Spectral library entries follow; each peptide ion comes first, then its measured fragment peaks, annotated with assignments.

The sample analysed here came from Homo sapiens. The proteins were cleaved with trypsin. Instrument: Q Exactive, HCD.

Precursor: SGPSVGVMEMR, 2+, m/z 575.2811
mz:84.0451 int:144 "imm. E-H2O"
mz:84.0816 int:264
mz:86.0973 int:519
mz:101.0717 int:173
mz:104.0539 int:157 "imm. M"
mz:120.0824 int:426
mz:129.1038 int:422
mz:130.0877 int:201
mz:136.0774 int:679
mz:147.1142 int:295
mz:169.1355 int:215
mz:171.1151 int:160
mz:175.1204 int:256 "y1"
mz:197.1291 int:149
mz:199.1096 int:203
mz:208.1093 int:170
mz:246.1581 int:140
mz:251.1047 int:135
mz:279.0999 int:272
mz:298.1785 int:159
mz:306.1651 int:162 "y2"
mz:311.1400 int:159 "b4-H2O"
mz:408.1450 int:206
mz:446.2449 int:132
mz:503.2525 int:152 "y9++"
mz:517.2764 int:386
mz:545.3140 int:298
mz:566.2678 int:174 "parent-H2O++"
mz:630.3609 int:402
mz:666.3110 int:140
mz:676.3560 int:298
mz:722.3420 int:999 "y6"
mz:728.3281 int:174
mz:743.4400 int:184
mz:821.4122 int:284 "y7"
mz:850.4394 int:136
mz:851.4474 int:201
mz:852.4517 int:262
mz:908.4276 int:199
mz:951.5235 int:176
Confidence: 99%

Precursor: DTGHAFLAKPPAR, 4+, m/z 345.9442
mz:104.0540 int:77
mz:110.0725 int:199 "imm. H"
mz:120.0825 int:232 "imm. F"
mz:126.0564 int:70
mz:129.0679 int:40
mz:129.1037 int:999
mz:130.0875 int:37
mz:144.0673 int:187
mz:147.1148 int:78
mz:155.1194 int:53
mz:171.0780 int:40
mz:173.1310 int:45
mz:175.1212 int:195 "y1"
mz:189.0890 int:129 "a2"
mz:195.0893 int:99 "int GH"
mz:200.1421 int:115 "int AK"
mz:203.1242 int:91
mz:217.0842 int:71 "b2"
mz:218.1543 int:41
mz:220.6373 int:383 "y4++"
mz:231.1172 int:60
mz:266.1256 int:68 "int GHA"
mz:284.6854 int:34 "y5++"
mz:320.2062 int:35 "y6++"
mz:326.1853 int:35 "y3-NH3"
mz:331.2391 int:42
mz:337.1790 int:34
mz:343.2124 int:320 "y3"
mz:376.7491 int:43 "y7++"
mz:388.8957 int:49 "y11+++"
mz:405.1601 int:47
mz:413.2012 int:48 "int GHAF"
mz:423.2426 int:40 "y4-NH3"
mz:440.2668 int:766 "y4"
mz:526.2791 int:40
mz:552.2339 int:36
mz:567.2750 int:44
mz:568.3518 int:38
mz:597.3279 int:54
mz:639.4016 int:42 "y6"
Confidence: 99%